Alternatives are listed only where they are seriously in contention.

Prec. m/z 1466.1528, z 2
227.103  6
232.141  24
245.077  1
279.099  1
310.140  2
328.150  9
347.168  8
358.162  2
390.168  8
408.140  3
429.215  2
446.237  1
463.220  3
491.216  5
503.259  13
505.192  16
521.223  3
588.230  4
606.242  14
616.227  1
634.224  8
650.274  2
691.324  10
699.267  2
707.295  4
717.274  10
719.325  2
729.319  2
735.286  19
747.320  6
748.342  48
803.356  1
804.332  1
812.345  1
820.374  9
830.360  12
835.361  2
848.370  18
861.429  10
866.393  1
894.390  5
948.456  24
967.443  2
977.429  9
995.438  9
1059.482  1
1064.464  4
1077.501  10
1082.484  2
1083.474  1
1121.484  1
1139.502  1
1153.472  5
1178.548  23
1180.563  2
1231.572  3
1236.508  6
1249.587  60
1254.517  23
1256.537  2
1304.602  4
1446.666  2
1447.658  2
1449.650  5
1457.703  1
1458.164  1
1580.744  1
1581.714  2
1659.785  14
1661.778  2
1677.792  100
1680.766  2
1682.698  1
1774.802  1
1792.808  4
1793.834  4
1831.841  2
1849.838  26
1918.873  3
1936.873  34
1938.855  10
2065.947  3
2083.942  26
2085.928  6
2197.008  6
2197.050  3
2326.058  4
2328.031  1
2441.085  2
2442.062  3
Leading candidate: TPEYDELFSGDPIW[Dioxidation]ATESIGGMGVDGR (confidence 90%)
Formula: C127H187N31O47S; Calculated mass: 2930.2916 Da; Precursor error: -0.2 ppm; Cleavages seen: 21 of 26; Measured neutral mass: 2930.291 Da
Matched peaks:
ion	m/z
y2	232.141
y3	347.168
y4	446.237
y5	503.259
y7	691.324
y8	748.342
y9	861.429
y10	948.456
y11	1077.501
y12	1178.548
y13	1249.587
y15	1580.744
y16	1677.792
y17	1792.808
y18	1849.838
y19	1936.873
y20	2083.942
y21	2197.008
y22	2326.058
y23	2441.085
b3	328.150
b4	491.216
b5	606.242
b6	735.286
b7	848.370
b8	995.438
b10	1139.502
b11	1254.517
y4-NH3	429.215
y11-H2O	1059.482
y13-H2O	1231.572
y14-H2O	1449.650
y16-H2O	1659.785
y17-H2O	1774.802
y18-H2O	1831.841
y19-H2O	1918.873
y20-H2O	2065.947
b3-H2O	310.140
b5-H2O	588.230
b6-H2O	717.274
b7-H2O	830.360
b8-H2O	977.429
b9-H2O	1064.464
b10-H2O	1121.484
b11-H2O	1236.508
a4	463.220
a7	820.374
a8	967.443
internal PE	227.103
internal DE	245.077
internal YD	279.099
internal DEL	358.162
internal PEY	390.168
internal EYD	408.140
internal PEYD	505.192
internal YDEL	521.223
internal PEYDEL	747.320

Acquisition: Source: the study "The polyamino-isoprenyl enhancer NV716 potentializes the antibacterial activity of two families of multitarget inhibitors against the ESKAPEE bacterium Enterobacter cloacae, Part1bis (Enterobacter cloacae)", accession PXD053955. organism=Enterobacter cloacae. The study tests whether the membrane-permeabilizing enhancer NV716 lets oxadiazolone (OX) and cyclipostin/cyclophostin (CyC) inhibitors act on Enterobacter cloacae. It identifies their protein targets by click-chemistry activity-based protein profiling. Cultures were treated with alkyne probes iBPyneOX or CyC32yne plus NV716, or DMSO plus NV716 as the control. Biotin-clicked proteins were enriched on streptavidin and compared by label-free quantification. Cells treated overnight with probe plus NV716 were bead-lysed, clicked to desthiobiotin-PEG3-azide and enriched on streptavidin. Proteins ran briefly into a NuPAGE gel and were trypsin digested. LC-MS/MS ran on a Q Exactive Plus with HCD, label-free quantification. Sample details: strain: ATCC 23355; material: cell lysate; extract: streptavidin enrichment of click-labelled proteins. Protein cleavage by trypsin. Instrument | Q Exactive Plus. Charge deconvolution was applied to those fragments whose charge was readable.